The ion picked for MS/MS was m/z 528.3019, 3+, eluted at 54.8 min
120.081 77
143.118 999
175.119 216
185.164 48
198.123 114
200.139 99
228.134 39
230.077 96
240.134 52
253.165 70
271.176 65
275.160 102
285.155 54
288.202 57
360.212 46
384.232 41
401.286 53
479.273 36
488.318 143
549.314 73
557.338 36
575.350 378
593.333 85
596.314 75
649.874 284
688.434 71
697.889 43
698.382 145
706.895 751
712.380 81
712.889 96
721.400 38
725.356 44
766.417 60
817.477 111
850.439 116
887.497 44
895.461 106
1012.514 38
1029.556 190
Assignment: [+57.0215]-INIRPDEISSIIR
Certainty: 90%
Mods: carbamidomethylation on the N-terminus
Elemental formula: C68H119N21O22
Calculated mass: 1581.8839 Da
Error: +0.0 ppm
Explained intensity: 76%
Bonds covered: 11 of 12
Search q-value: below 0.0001
Taxon: Phaeodactylum tricornutum
Fragment assignments:
120.081 77 ?
143.118 999 a(1)
175.119 216 y(1)
185.164 48 ?
198.123 114 ?
200.139 99 int. NI-CO
228.134 39 int. NI
230.077 96 ?
240.134 52 ?
253.165 70 ?
271.176 65 y(2)-NH3
275.160 102 ?
285.155 54 b(2)
288.202 57 y(2)
360.212 46 ?
384.232 41 int. NIR
401.286 53 y(3)
479.273 36 ?
488.318 143 y(4)
549.314 73 ?
557.338 36 y(5)-H2O
575.350 378 y(5)
593.333 85 y(10)++
596.314 75 ?
649.874 284 y(11)++
688.434 71 y(6)
697.889 43 y(12)-H2O++
698.382 145 y(12)-NH3++
706.895 751 y(12)++
712.380 81 ?
712.889 96 ?
721.400 38 ?
725.356 44 ?
766.417 60 b(6)
817.477 111 y(7)
850.439 116 ?
887.497 44 ?
895.461 106 b(7)
1012.514 38 ?
1029.556 190 y(9)

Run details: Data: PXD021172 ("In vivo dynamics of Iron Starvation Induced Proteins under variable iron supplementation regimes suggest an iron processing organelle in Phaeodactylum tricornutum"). Organism of origin: Phaeodactylum tricornutum. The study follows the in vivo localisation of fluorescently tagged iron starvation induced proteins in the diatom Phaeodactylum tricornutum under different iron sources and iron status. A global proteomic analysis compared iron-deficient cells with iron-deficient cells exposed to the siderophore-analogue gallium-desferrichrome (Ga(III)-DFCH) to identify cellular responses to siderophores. Sample conditions: material: cells. The digestion used trypsin. The data come from Q Exactive Plus.